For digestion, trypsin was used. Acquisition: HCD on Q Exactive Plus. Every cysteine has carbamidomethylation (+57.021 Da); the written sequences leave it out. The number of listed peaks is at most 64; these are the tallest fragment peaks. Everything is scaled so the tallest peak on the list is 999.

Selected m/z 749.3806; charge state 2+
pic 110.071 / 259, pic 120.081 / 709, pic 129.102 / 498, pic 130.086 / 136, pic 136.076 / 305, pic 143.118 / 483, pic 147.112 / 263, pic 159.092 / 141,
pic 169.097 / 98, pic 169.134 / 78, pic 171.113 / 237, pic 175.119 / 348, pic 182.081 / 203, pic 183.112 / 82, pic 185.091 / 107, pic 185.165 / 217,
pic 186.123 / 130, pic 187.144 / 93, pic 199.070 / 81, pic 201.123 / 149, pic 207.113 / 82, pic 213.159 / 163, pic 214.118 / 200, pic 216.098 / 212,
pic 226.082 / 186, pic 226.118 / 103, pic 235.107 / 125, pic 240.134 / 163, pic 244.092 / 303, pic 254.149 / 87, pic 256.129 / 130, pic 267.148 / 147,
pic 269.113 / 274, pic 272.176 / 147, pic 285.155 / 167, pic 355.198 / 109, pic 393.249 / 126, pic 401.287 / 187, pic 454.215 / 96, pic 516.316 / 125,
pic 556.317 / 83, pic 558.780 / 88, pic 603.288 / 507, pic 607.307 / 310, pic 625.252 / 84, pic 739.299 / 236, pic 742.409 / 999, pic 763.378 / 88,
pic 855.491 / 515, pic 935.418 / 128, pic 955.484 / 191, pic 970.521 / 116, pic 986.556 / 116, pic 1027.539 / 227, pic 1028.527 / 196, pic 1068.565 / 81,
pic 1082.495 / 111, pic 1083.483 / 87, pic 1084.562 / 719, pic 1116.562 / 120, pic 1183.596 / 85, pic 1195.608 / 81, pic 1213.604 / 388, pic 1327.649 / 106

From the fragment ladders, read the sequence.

The precursor has m/z 749.3806 and charge 2+, which gives a neutral mass of 1496.747 Da.

Take water plus a proton (19.018) as the start and read the y series from the C-terminus:
y1 175.119: +156.101 = R
y3 401.287: +226.168 = tentatively L/I + L/I
y4 516.316: +115.029 = D
y6 742.409: +226.093 = a gap consistent with E + P
y7 855.491: +113.082 = L/I
y8 970.521: +115.030 = D
y9 1027.539: +57.018 = G
y10 1084.562: +57.023 = G
y11 1213.604: +129.042 = E
y12 1327.649: +114.045 = N
From the last y ion to the intact peptide (MH+): 170.10 = a gap consistent with A + V, or G + L/I

Stepping through the b ions from the N-terminus, beginning from a proton (1.007):
b2 171.113: +170.106 = a gap consistent with A + V, or G + L/I
b3 285.155: +114.042 = N

Result: <gap 170.106>NEGGDL<gap 226.093>D<gap 226.168>R, incomplete where a mass is shown. Mass does not tell L from I, so L stands for either.

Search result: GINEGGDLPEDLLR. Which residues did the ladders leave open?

- GI: calculated 170.106, observed 170.106
- PE: calculated 226.095, observed 226.093
- LL: calculated 226.168, observed 226.168
Peptide mass: 1496.747 Da (calculated).

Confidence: 99%
Explained peaks:
y(6)+ 742.409
y(10)+ 1084.562
y(7)+ 855.491
a(2)+ 143.118
y(11)+ 1213.604
y(1)+ 175.119
y(11)++ 607.307
int EGG 244.092
b(2)+ 171.113
y(9)+ 1027.539
y(3)+ 401.287
int EGG-H2O 226.082
b(3)+ 285.155
b(3)-H2O+ 267.148
y(4)+ 516.316
y(8)+ 970.521
y(12)+ 1327.649
b(7)-H2O+ 625.252